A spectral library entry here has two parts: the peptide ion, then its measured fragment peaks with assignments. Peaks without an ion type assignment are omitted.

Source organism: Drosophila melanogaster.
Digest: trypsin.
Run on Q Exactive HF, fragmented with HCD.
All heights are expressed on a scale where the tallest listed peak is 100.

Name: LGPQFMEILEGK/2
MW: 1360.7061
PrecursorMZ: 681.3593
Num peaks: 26
101.071 33 immonium Q
102.055 10 immonium E
120.081 66 immonium F
129.102 30 y1-H2O
130.086 15 y1-NH3
147.113 32 y1
198.123 8 int PQ-CO
199.180 65 int IL-CO
204.134 49 y2
215.138 13 int EI-CO
226.119 58 int PQ
227.174 33 int IL
243.134 34 int EI
315.165 14 y3-H2O
333.176 15 y3
373.185 11 int PQF
396.228 9 b4
446.260 38 y4
559.343 29 y5
587.795 9 y10-NH3++
596.306 17 y10++
688.392 32 y6
819.425 42 y7
966.499 100 y8
1077.516 15 y9-NH3
1094.543 33 y9
How sure: 99%

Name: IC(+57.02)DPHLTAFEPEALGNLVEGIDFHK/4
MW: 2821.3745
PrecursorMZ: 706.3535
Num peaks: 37
197.128 8 int LT-H2O
199.108 18 int EP-CO
201.123 49 int VE-CO
215.139 44 int LT
227.102 64 int EP
228.134 14 int NL
229.118 17 int VE
235.118 23 int PH
266.161 18 y2-H2O
274.121 16 b2
276.065 18 int C(+57.02)D
284.171 34 y2
285.158 18 int LGN
298.139 80 int PEA
389.147 28 b3
411.221 8 int PEAL
431.240 44 y3
546.267 27 y4
582.287 23 int PEALGN
592.776 9 b10++
623.263 18 b5
667.358 20 int PHLTAF
716.370 72 y6
736.344 15 b6
741.339 24 b13++
819.928 19 y15++
827.404 47 y7-H2O
845.417 100 y7
890.417 8 b8-H2O
908.429 21 b8
944.484 84 y8
1055.492 25 b9
1057.557 21 y9
1171.595 8 y10
1184.541 57 b10
1228.626 50 y11
1341.710 16 y12
How sure: 99%